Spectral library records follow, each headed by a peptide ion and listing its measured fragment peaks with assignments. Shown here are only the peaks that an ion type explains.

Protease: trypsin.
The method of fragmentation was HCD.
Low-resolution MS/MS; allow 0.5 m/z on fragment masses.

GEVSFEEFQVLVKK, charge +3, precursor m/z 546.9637
147.1 → 31 y1
159.0 → 100 a2
187.1 → 72 b2
275.2 → 46 y2
374.2 → 28 y3
487.3 → 27 y4
492.2 → 13 a5
586.4 → 35 y5
633.2 → 22 b11++
677.2 → 31 y11++
697.4 → 15 y6-NH3
861.5 → 32 y7
862.6 → 15 y7 iso1
990.5 → 45 y8
991.5 → 20 y8 iso1
1119.6 → 36 y9
1266.8 → 15 y10
Match confidence: high

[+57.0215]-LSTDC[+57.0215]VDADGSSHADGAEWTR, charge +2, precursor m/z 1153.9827
175.1 → 7 y1
230.1 → 12 a2
240.1 → 9 b2-H2O
258.1 → 12 b2
276.0 → 11 y2
341.1 → 9 b3-H2O
456.1 → 5 b4-H2O
462.2 → 18 y3
474.1 → 20 b4
573.1 → 6 y4-H2O
591.1 → 17 y4
606.1 → 7 a5
634.2 → 6 b5
637.2 → 7 y12++
719.3 → 100 y6
720.2 → 13 y6 iso1
834.3 → 30 y7
835.3 → 10 y7 iso1
905.4 → 19 y8
906.3 → 13 y8 iso1
917.3 → 5 y17++
1025.7 → 9 y19++
1042.4 → 15 y9
1068.9 → 9 y20++
1112.3 → 9 y10-NH3
1113.4 → 6 y10-NH3 iso1
1129.5 → 25 y10
1130.4 → 11 y10 iso1
1216.6 → 5 y11
1256.5 → 7 y12-NH3
1273.5 → 48 y12
1274.5 → 22 y12 iso1
1371.5 → 9 y13-NH3
1388.5 → 18 y13
1389.5 → 5 y13 iso1
1441.4 → 7 y14-H2O
1459.5 → 17 y14
1460.6 → 18 y14 iso1
1556.7 → 5 y15-H2O
1574.5 → 28 y15
1575.6 → 24 y15 iso1
1673.6 → 15 y16
1833.6 → 7 y17
Match confidence: fairly high